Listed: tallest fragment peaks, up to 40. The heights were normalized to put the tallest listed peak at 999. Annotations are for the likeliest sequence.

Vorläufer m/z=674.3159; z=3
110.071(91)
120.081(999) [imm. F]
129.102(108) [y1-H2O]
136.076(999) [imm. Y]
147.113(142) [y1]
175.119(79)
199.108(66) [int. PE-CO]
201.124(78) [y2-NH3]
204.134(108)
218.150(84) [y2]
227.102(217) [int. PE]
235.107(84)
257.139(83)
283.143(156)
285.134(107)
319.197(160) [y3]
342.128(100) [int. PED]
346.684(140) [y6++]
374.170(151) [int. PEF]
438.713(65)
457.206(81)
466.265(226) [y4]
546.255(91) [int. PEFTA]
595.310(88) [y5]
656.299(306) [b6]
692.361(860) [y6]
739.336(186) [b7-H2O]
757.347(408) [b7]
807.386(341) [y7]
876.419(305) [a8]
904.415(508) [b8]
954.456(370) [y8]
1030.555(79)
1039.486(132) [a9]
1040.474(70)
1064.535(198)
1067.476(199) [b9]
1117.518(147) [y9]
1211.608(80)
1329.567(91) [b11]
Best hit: TGRPEDTFYFDPEFTAK
Assignment confidence: high, 99%
Modified residues: none; Elemental formula: C93H129N21O30; Mass error: +2.2 ppm; Intensity explained: 85%; Source protein: Ribosomal protein S6 kinase alpha-3 (RPS6KA3, P51812); Position in protein: 348-364; Measured neutral mass: 2019.926 Da; Order not fixed by the main ion series: T1-D6

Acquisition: Sample origin: Homo sapiens. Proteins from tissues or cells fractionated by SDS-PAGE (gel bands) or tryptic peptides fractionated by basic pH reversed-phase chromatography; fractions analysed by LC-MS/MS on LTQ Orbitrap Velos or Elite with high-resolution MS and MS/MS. The sample: clinical group: histologically normal; time: adult; material: B cells; extract: basic reversed-phase peptide fractionation; method: basic reversed-phase fractionation, LTQ Orbitrap Elite; fraction: 09. Spectra were acquired by HCD fragmentation.